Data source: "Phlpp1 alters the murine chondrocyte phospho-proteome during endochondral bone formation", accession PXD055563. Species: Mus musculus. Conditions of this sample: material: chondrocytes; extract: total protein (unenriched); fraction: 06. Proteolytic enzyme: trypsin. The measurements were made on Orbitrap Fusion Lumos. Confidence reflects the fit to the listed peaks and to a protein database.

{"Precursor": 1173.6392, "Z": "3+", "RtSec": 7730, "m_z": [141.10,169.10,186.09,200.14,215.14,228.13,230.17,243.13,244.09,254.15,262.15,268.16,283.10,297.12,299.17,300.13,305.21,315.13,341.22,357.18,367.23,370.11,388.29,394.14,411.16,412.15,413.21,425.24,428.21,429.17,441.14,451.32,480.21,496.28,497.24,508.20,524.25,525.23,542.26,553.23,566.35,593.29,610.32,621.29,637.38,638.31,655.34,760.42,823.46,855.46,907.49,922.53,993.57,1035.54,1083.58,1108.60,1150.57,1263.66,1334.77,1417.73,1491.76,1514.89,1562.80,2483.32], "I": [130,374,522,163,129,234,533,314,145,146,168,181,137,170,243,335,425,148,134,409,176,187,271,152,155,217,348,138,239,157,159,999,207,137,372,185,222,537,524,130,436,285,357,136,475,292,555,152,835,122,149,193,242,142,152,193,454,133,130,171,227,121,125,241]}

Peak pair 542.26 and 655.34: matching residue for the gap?
With a residue mass of 113.08, leucine or isoleucine (L/I) matches the gap of 113.08.

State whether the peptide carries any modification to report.
Yes (a TMTpro tag on K14 and a TMTpro tag on K26).

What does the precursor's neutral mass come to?
3517.896 Da [(m/z − 1.00728) × 3].

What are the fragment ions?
{"y_1": 451.32, "y_2": 566.35, "y_3": 637.38, "y_4": 823.46, "y_5": 922.53, "y_6": 993.57, "y_7": 1108.60, "y_9": 1334.77, "b_2": 243.13, "b_3": 357.18, "b_4": 428.21, "b_5": 542.26, "b_6": 655.34, "b_5-H2O": 524.25, "b_5-NH3": 525.23, "b_6-NH3": 638.31, "a_2": 215.14, "internal PA-CO": 141.10, "internal PA": 169.10, "internal NA": 186.09, "internal NL-CO": 200.14, "internal NL": 228.13, "internal EN": 244.09, "internal PAV": 268.16, "internal ENA-H2O": 297.12, "internal ANL": 299.17, "internal NAN": 300.13, "internal ENA": 315.13, "internal NLI": 341.22, "internal NANL": 413.21, "internal ENAN": 429.17, "internal PDDK[+304.2071]": 760.42, "internal PDDK[+304.2071]F": 907.49, "internal PDDK[+304.2071]FQ": 1035.54, "intact tag": 305.21}

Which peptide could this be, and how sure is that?
IENANLIPAVPDDK[+304.2071]FQDLLDAVWADK[+304.2071], firm

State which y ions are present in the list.
y1, y2, y3, y4, y5, y6, y7 and y9.

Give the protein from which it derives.
Thrombospondin-1 (Thbs1, P35441), residues 61 to 86.